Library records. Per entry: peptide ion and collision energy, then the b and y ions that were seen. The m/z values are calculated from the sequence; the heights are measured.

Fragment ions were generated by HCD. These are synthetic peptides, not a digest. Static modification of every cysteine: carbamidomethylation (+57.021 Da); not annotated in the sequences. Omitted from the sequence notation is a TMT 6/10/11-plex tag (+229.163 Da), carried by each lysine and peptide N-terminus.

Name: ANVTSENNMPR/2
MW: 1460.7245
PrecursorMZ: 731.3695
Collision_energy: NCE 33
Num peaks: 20
175.119 250 y1
272.172 691 y2
301.207 999 b1
403.212 235 y3
415.250 838 b2
514.319 720 b3
517.255 235 y4
615.366 573 b4
631.298 720 y5
702.398 279 b5
760.341 132 y6
831.441 602 b6
847.373 323 y7
945.484 323 b7
948.420 661 y8
1047.489 250 y9
1059.527 661 b8
1161.532 720 y10
1190.567 441 b9
1287.620 132 b10

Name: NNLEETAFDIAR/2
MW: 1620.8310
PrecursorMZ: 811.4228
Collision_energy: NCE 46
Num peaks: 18
175.119 999 y1
246.156 180 y2
344.213 440 b1
359.240 779 y3
458.256 609 b2
474.267 60 y4
571.340 310 b3
621.336 30 y5
692.373 40 y6
700.383 370 b4
793.420 70 y7
829.425 230 b5
922.463 30 y8
930.473 110 b6
1001.510 30 b7
1051.505 20 y9
1164.589 10 y10
1263.605 20 b9

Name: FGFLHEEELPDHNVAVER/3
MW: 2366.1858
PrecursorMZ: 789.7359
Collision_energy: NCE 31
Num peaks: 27
175.119 140 y1
403.230 20 y3
412.722 90 y7^2
416.239 220 b5^2
474.267 80 y4
480.761 300 b6^2
518.762 300 y9^2
545.282 460 b7^2
573.336 30 y5
575.304 140 y10^2
581.328 110 b3
609.803 999 b8^2
666.345 320 b9^2
687.378 140 y6
694.413 250 b4
824.437 230 y7
831.471 50 b5
939.464 100 y8
947.470 30 b14^2
960.514 30 b6
1036.517 869 y9
1089.557 40 b7
1149.601 90 y10
1218.599 80 b8
1278.644 40 y11
1331.683 120 b9
1407.686 40 y12

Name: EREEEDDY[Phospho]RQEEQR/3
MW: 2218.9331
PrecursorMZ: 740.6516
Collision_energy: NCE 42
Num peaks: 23
175.119 679 y1
258.161 60 b2^2
303.178 999 y2
322.682 40 b3^2
359.213 150 b1
387.203 90 b4^2
423.215 70 y6^2
432.220 250 y3
451.724 80 b5^2
509.238 270 b6^2
515.314 100 b2
544.730 909 y7^2
561.263 180 y4
566.751 350 b7^2
602.243 260 y8^2
644.357 50 b3
659.757 40 y9^2
689.321 310 y5
773.399 70 b4
894.867 30 b11^2
959.389 60 b12^2
1017.469 220 b6
1132.496 350 b7

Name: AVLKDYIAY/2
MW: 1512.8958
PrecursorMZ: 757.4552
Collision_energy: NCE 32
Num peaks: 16
182.081 10 y1
253.118 20 y2
301.207 110 b1
400.276 110 b2
435.812 70 b4^2
493.326 999 b5^2
513.360 80 b3
574.858 699 b6^2
631.400 949 b7^2
666.918 739 b8^2
870.618 10 b4
985.645 30 b5
1001.551 60 y6
1114.635 90 y7
1148.708 30 b6
1213.703 90 y8

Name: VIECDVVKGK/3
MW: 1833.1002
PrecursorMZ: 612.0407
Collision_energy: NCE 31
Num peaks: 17
329.239 277 b1
376.276 123 y1
395.781 123 y3^2
433.297 154 y2
442.323 123 b2
445.315 123 y4^2
494.850 999 y5^2
571.365 169 b3
632.378 200 y7^2
696.900 169 y8^2
701.412 246 b8^2
731.396 61 b4
753.442 553 y9^2
790.555 92 y3
846.423 507 b5
945.491 61 b6
1044.560 61 b7

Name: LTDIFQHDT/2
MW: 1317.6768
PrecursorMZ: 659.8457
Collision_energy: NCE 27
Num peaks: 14
235.092 10 y2
343.254 40 b1
372.151 430 y3
444.302 20 b2
500.210 40 y4
542.803 330 b7^2
559.329 310 b3
600.317 999 b8^2
647.278 50 y5
672.413 300 b4
760.362 60 y6
819.481 270 b5
947.540 589 b6
976.437 10 y8

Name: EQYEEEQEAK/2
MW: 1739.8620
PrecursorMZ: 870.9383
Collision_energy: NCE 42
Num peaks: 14
359.213 999 b1
376.276 529 y1
447.313 649 y2
487.271 939 b2
576.355 220 y3
650.335 180 b3
704.414 170 y4
779.377 569 b4
833.457 220 y5
908.420 330 b5
1037.463 320 b6
1165.521 350 b7
1254.605 190 y8
1365.601 220 b9

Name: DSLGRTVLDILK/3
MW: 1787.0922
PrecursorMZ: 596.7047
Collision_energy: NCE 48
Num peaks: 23
345.197 490 b1
376.276 999 y1
379.722 300 b5^2
430.245 100 b6^2
432.229 370 b2
479.780 70 b7^2
489.360 589 y2
536.322 80 b8^2
545.313 340 b3
593.835 899 b9^2
602.335 210 b4
602.444 390 y3
650.377 50 b10^2
706.919 20 b11^2
717.471 180 y4
722.458 100 y11^2
758.436 20 b5
830.555 100 y5
859.484 10 b6
929.623 30 y6
958.552 30 b7
1071.636 10 b8
1186.663 110 b9

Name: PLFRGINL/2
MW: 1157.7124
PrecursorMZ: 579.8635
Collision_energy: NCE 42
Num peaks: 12
132.102 212 y1
246.145 242 y2
327.223 45 b1
372.242 439 b4^2
400.753 303 b5^2
440.307 999 b2
457.295 151 b6^2
514.316 363 b7^2
572.352 151 y5
587.375 590 b3
719.420 212 y6
832.504 151 y7